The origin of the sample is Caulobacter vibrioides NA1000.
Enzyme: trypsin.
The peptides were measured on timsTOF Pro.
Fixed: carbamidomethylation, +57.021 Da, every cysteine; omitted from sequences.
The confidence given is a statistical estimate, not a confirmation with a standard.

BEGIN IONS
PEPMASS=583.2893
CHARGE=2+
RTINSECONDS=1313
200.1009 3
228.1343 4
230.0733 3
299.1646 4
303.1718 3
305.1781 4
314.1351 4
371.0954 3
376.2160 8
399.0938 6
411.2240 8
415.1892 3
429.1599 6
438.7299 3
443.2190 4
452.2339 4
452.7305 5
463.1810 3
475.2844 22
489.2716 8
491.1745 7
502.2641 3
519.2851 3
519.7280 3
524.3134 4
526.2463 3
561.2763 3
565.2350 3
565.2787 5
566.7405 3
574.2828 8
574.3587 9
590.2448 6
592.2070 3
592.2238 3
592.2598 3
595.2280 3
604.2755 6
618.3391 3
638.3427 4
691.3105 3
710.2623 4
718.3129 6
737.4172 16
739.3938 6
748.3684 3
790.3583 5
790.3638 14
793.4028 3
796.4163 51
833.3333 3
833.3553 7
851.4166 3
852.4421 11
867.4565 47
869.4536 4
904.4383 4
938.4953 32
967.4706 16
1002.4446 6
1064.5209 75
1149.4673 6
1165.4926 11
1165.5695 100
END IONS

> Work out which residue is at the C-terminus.
K (lysine).

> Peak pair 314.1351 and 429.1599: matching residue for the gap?
The peaks are 115.0248 apart, matching aspartate (D) with residue mass 115.0269.

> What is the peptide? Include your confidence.
1. TPDDYVVATGK (prob. 99%)

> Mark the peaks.
305.1781	y3+
376.2160	y4+
475.2844	y5+
574.3587	y6+
737.4172	y7+
852.4421	y8+
967.4706	y9+
1064.5209	y10+
314.1351	b3+
429.1599	b4+
592.2238	b5+
790.3638	b7+
574.2828	prec-H2O++
1165.5695	prec+
491.1745	internal PDDY
590.2448	internal PDDYV

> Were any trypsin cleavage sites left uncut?
No site was missed.

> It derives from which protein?
GDP-mannose 4,6-dehydratase (gmd, O85352), residues 240 to 250.

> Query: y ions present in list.
y3, y4, y5, y6, y7, y8, y9 and y10.